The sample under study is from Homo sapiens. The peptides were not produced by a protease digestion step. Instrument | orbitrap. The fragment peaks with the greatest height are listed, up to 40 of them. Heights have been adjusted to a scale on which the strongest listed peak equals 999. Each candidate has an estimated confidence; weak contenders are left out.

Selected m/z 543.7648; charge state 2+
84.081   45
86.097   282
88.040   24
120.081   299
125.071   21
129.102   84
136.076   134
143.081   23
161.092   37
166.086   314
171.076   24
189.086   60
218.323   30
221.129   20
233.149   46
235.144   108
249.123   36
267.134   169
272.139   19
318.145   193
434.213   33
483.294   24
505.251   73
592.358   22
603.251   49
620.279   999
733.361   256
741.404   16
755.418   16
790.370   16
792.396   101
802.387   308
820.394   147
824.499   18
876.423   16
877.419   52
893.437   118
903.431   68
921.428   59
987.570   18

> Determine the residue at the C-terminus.
Phenylalanine, F.

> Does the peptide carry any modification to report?
Negative.

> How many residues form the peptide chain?
Number of residues: 9.

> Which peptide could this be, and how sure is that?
{"RYNADISTF": 0.99}

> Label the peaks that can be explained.
Imm-L/I = 86.097 | Imm-D = 88.040 | Imm-F = 120.081 | Imm-Y = 136.076 | int(ST-28) = 161.092 | y1 = 166.086 | int(ST-18) = 171.076 | int(ST) = 189.086 | y2-18 = 249.123 | y2 = 267.134 | b3 = 434.213 | b4 = 505.251 | b5-17 = 603.251 | b5 = 620.279 | b6 = 733.361 | a7 = 792.396 | b7-18 = 802.387 | b7 = 820.394 | b8-18 = 903.431

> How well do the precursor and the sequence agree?
The expected m/z is 543.7644, making the error +0.8 ppm.